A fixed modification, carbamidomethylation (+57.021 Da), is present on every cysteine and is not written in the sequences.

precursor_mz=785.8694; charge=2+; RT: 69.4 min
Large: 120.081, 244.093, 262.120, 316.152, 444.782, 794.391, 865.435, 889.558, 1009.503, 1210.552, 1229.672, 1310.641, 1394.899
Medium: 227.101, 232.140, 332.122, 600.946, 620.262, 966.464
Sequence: FNVDETAFTGAWGR - 90%
Formula: C71H99N19O22
Error: +1.9 ppm
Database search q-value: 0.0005
Protein match: Glucoamylase (glaA, P36914)
Residues the ladder does not order: F1-N2, D4-E5, F8-W12, G13-R14
Assigned peaks:
- 120.081: imm(F)
- 232.140: y2
- 262.120: b2
- 794.391: y7
- 865.435: y8
- 966.464: y9
- 1210.552: y11

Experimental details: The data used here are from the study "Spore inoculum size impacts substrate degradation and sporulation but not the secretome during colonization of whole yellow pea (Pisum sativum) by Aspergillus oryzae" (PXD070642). The study covers Lathyrus oleraceus and Aspergillus oryzae RIB40. Recorded for this sample: material: aqueous extract of colonized pea; time: 7 days; medium: whole yellow pea (solid-state fermentation). Enzymatic digestion was performed using trypsin. The mass spectrometer was Orbitrap Exploris 480.